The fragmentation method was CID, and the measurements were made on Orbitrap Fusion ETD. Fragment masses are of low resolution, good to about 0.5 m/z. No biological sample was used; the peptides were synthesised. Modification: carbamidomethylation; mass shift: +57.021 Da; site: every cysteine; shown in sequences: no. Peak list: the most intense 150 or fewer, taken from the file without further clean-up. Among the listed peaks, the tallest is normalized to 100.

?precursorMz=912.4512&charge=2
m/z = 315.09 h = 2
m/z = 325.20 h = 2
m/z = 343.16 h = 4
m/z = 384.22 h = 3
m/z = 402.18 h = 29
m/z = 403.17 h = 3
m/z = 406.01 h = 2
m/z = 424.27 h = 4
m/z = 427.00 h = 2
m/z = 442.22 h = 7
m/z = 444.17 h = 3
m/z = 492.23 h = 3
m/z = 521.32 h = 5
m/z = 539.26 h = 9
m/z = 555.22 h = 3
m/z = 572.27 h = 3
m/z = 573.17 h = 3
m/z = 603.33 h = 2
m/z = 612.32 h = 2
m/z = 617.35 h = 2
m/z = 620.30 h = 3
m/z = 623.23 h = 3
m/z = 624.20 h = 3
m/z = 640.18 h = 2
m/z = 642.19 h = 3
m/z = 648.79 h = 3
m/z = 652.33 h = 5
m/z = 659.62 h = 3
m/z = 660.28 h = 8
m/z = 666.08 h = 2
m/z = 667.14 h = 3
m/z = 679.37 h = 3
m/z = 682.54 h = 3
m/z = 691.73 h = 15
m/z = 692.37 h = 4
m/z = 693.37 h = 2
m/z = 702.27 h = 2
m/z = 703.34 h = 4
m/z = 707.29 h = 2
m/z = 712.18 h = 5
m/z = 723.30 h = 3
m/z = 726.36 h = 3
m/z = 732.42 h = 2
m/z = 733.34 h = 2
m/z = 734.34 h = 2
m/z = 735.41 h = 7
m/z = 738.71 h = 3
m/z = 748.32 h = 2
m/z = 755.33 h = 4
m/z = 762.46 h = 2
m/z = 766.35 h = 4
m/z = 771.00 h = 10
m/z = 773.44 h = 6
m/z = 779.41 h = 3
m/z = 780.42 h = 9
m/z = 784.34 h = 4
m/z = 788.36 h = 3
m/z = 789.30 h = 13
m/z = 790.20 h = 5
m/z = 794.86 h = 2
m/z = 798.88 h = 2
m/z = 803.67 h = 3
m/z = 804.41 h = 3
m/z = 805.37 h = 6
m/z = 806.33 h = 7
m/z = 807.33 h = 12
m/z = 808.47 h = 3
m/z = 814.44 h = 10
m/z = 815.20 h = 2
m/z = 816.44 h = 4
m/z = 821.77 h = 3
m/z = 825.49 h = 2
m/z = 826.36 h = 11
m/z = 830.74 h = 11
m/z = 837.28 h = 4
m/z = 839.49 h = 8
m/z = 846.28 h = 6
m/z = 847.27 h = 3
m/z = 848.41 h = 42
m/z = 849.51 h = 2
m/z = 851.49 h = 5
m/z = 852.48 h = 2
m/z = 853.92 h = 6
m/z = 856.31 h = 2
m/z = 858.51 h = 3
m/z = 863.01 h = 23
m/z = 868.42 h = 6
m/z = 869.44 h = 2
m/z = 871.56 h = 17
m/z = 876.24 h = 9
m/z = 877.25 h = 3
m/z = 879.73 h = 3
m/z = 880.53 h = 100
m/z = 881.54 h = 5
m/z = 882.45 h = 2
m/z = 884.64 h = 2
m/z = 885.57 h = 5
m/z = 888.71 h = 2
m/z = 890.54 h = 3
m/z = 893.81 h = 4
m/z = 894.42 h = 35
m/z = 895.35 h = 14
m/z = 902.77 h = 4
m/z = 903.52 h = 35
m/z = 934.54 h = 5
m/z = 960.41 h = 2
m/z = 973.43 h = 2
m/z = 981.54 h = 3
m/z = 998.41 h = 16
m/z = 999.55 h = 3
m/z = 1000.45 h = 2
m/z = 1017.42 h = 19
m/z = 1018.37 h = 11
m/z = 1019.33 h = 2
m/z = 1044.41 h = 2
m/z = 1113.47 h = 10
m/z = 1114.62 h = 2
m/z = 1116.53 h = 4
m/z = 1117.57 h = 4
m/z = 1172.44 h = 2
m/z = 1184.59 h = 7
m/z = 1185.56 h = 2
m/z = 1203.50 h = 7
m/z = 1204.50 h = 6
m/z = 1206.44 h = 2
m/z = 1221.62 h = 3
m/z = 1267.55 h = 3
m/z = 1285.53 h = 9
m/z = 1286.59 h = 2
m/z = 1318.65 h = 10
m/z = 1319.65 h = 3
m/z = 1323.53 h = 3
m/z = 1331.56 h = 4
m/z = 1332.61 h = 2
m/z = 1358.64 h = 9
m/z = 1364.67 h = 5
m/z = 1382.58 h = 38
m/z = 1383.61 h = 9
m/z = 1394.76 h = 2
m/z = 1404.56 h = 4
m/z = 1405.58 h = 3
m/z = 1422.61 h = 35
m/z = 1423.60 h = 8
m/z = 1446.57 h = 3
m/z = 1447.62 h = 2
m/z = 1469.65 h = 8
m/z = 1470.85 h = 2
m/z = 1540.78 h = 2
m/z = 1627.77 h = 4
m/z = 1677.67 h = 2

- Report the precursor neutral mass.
  1822.888 Da, calculated as (m/z − 1.00728) × 2.

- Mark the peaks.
  402.18 (y4), 652.33 (y6), 723.30 (y7), 780.42 (y8), 851.49 (y9), 998.41 (y10), 1113.47 (y11), 1184.59 (y12), 1382.58 (y14), 691.73 (y14++), 1469.65 (y15), 1540.78 (y16), 771.00 (y16++), 1627.77 (y17), 814.44 (y17++), 863.01 (y18++), 442.22 (b5), 640.18 (b7), 826.36 (b9), 973.43 (b10), 1044.41 (b11), 1172.44 (b13), 1422.61 (b15), 1677.67 (b18), 384.22 (y4-H2O), 1364.67 (y14-H2O), 424.27 (b5-H2O), 1404.56 (b15-H2O), 612.32 (a7), 539.26 (y5 or b6), 1285.53 (y13 or b14), 903.52 (precursor-H2O++), 403.17 (y4 iso1), 852.48 (y9 iso1), 999.55 (y10 iso1), 1114.62 (y11 iso1), 1185.56 (y12 iso1), 1383.61 (y14 iso1), 1405.58 (b15-H2O iso1), 1423.60 (b15 iso1)

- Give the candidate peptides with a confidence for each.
  VPSASPTADM[+15.9949]AGALHPSAK - secure